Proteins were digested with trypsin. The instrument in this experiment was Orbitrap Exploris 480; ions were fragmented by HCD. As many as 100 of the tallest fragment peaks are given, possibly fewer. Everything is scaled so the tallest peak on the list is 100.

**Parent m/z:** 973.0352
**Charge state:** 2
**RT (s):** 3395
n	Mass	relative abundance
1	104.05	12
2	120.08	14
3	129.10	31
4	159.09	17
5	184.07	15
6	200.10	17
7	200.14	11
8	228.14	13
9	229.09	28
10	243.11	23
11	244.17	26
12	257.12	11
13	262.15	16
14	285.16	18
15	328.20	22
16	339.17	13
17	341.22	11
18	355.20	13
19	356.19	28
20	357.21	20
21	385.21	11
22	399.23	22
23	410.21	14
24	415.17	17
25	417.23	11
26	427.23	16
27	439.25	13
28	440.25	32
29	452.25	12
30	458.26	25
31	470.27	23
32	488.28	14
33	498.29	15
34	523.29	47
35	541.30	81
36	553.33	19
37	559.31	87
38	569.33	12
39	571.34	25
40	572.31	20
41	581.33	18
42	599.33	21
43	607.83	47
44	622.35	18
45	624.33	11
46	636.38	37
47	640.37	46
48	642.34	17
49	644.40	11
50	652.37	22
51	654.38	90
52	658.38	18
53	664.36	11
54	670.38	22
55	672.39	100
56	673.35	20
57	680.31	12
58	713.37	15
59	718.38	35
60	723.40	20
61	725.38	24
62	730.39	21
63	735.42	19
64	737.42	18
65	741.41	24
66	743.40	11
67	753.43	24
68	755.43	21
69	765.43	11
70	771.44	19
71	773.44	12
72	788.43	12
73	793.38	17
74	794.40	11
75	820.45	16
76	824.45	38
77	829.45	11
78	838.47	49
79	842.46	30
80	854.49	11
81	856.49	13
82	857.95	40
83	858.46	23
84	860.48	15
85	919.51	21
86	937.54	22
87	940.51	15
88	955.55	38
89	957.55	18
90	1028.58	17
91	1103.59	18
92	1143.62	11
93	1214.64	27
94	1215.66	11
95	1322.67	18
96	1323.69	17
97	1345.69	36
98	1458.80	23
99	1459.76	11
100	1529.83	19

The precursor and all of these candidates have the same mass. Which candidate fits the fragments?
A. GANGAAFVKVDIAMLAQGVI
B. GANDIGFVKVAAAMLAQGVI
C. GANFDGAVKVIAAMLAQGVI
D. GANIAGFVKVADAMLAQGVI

D, sequence GANIAGFVKVADAMLAQGVI. Matched b and y ions per candidate: 12 for A, 11 for B, 11 for C and 17 for D.

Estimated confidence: 99%
Fragment matches: Imm-M 104.05, Imm-F 120.08, b3 243.11, internal-AQG 257.12, internal-QGV 285.16, a4 328.20, b4-NH3 339.17, b4 356.19, y4-NH3 399.23, b5-NH3 410.21, b5 427.23, y5-NH3 470.27, b12^2 572.31, y12-H2O^2 599.33, b13^2 607.83, b14^2 673.35, b8-NH3 713.37, b8 730.39, b17^2 829.45, b18^2 857.95, b10-NH3 940.51, b10 957.55, b11 1028.58, b12 1143.62, b13 1214.64, y12 1215.66, b14 1345.69, b15 1458.80, b16 1529.83